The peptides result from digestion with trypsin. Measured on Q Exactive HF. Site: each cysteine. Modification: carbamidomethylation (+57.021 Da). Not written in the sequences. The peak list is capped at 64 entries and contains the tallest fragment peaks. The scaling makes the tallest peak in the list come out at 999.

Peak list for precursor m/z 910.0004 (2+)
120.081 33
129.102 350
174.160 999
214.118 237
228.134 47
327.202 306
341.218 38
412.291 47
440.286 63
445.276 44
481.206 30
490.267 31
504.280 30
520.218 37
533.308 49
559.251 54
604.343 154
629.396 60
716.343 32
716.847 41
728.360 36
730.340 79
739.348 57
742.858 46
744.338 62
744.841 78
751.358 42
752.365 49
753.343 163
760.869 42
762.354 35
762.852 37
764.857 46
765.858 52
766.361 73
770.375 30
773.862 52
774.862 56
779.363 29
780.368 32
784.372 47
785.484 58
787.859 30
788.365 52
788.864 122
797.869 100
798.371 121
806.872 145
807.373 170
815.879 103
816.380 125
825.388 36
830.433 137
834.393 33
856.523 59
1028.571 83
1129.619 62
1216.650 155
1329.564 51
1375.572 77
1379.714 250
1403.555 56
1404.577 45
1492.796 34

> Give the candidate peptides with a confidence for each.
VNLIYSTGDAGVAINLAK
P(correct): 99%

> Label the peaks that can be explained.
129.102 (y1-H2O), 214.118 (b2), 228.134 (int AGV), 327.202 (b3), 341.218 (int NLI), 412.291 (a4), 440.286 (b4), 445.276 (y4), 504.280 (int NLIY), 629.396 (y6), 785.484 (y8), 830.433 (b8-H2O), 856.523 (y9), 1028.571 (y11), 1129.619 (y12), 1216.650 (y13), 1379.714 (y14), 1492.796 (y15)

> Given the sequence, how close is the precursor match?
theoretical_mz=910.0016; error=-1.4 ppm.

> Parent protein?
LPXTG cell wall anchor domain-containing protein (JH395_11365, A0AAX1K866, Lactiplantibacillus plantarum), residues 428 to 445 (shared; other genes: 4).